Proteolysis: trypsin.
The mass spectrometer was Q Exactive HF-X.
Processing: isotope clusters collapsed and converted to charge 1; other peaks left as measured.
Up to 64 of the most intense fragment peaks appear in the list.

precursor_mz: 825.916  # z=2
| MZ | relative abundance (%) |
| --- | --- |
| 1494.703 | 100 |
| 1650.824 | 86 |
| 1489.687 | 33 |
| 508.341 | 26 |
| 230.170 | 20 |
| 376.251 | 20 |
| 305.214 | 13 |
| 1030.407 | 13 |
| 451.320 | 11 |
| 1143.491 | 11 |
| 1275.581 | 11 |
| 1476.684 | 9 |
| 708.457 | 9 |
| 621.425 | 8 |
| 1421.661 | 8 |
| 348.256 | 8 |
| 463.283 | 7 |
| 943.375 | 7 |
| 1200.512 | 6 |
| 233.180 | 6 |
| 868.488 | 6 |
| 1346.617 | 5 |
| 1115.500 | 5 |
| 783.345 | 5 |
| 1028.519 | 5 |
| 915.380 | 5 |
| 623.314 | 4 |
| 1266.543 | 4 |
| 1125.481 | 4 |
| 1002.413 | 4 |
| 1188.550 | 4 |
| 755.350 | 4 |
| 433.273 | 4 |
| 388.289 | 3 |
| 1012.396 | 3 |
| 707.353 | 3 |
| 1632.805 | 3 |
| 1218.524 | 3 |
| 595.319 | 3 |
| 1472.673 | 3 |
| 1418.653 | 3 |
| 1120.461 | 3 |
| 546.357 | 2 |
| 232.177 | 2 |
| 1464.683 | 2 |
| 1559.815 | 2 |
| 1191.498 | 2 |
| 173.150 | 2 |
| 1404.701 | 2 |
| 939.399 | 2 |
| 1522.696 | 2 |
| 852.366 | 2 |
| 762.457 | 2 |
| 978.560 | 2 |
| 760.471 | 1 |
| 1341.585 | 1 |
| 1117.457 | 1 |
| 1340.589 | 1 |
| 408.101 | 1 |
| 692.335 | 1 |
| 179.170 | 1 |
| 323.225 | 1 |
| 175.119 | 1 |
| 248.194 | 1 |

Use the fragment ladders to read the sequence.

Since the precursor at m/z 825.916 has charge 2+, its neutral mass is 1649.817 Da.

Here is the y series, read from the C-terminus and starting from water plus a proton (19.018):
y1 451.320: +432.302 = K(+304.21)
y2 508.341: +57.021 = G
y3 621.425: +113.084 = L/I
y4 708.457: +87.032 = S
y5 868.488: +160.031 = C(+57.02)
y6 1028.519: +160.031 = C(+57.02)
y7 1188.550: +160.031 = C(+57.02)
y8 1275.581: +87.031 = S
The last y ion falls 375.24 short of MH+, which corresponds to A with the terminal +304.21

The b-ion series, read from the N-terminus, with a start of 1.007 (one proton):
b1 376.251: +375.244 = A with the terminal +304.21
b2 463.283: +87.032 = S
b3 623.314: +160.031 = C(+57.02)
b4 783.345: +160.031 = C(+57.02)
b5 943.375: +160.030 = C(+57.02)
b6 1030.407: +87.032 = S
b7 1143.491: +113.084 = L/I
b8 1200.512: +57.021 = G
How far from the last b ion to MH+ minus water? 432.30 = K(+304.21)

The matching sequence is (+304.21)-ASC(+57.02)C(+57.02)C(+57.02)SLGK(+304.21), which has a calculated mass of 1649.818 Da. Telling L from I takes more than these masses.

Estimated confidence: confident
Labelled peaks:
y1 +K(+304.21) 451.320
y2 +G 508.341
y3 +L 621.425
y4 +S 708.457
y5 +C(+57.02) 868.488
y6 +C(+57.02) 1028.519
y7 +C(+57.02) 1188.550
y8 +S 1275.581
b1 +(+304.21)-A 376.251
b2 +S 463.283
b3 +C(+57.02) 623.314
b4 +C(+57.02) 783.345
b5 +C(+57.02) 943.375
b6 +S 1030.407
b7 +L 1143.491
b8 +G 1200.512
b6-H2O 1012.396
b7-H2O 1125.481
a1 348.256
a3 595.319
a4 755.350
a5 915.380
a6 1002.413
a7 1115.500
prec 1650.824
internal-SC(+57.02)C(+57.02) 408.101
cleaved tag 305.214